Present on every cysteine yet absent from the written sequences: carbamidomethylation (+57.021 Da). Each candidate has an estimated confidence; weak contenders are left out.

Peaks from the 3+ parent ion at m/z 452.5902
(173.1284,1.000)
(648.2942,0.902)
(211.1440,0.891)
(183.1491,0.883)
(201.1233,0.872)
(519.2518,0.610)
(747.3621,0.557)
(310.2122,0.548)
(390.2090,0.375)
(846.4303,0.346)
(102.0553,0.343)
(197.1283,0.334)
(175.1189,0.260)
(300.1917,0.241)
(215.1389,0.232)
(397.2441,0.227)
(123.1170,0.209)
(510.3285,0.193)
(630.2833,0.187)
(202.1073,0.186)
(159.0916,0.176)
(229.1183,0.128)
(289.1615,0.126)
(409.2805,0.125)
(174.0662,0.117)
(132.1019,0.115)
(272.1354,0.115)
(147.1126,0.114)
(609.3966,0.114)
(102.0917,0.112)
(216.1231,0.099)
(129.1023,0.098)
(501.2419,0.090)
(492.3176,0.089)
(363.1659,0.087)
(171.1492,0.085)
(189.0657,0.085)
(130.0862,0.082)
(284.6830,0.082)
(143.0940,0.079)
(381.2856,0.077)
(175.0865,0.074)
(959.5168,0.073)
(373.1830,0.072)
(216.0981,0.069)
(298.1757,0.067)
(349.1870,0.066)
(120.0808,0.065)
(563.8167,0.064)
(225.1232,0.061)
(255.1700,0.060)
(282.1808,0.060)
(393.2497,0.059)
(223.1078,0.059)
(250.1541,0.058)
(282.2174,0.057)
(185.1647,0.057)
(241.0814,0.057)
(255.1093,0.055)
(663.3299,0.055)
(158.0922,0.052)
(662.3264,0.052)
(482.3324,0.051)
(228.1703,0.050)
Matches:
* SLVPIVVEQ[+0.9840]TNR 0.99
PTMs: deamidation on Q9 | Calculated mass: 1354.7456 Da | Precursor mass error: +2.3 ppm | Cleavages seen: 10 of 11 | Observed mass: 1354.749 Da
Peak annotations: {"102.06": "imm E", "158.09": "y1-NH3+", "173.13": "a2+", "175.12": "y1+", "183.15": "internal-PI-CO", "197.13": "internal-VP", "201.12": "b2+", "211.14": "internal-PI", "216.10": "internal-TN", "229.12": "internal-VE", "272.14": "y2-NH3+", "282.18": "b3-H2O+", "289.16": "y2+", "300.19": "b3+", "310.21": "internal-LVP", "373.18": "y3-NH3+", "390.21": "y3+", "397.24": "b4+", "409.28": "internal-VPIV", "482.33": "a5+", "492.32": "b5-H2O+", "501.24": "y4-H2O+", "510.33": "b5+", "519.25": "y4+", "609.40": "b6+", "630.28": "y5-H2O+", "648.29": "y5+", "747.36": "y6+", "846.43": "y7+", "959.52": "y8+"}

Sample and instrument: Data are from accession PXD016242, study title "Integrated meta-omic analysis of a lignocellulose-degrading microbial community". Experimental condition: organism: SEM1b microbial consortium (Ruminiclostridium thermocellum, Coprothermobacter proteolyticus, Methanothermobacter thermautotrophicus and others); material: cells from culture; medium: spruce cellulose medium; time: 13 h. Proteolysis: trypsin. Instrument: Q Exactive (fragmentation by HCD).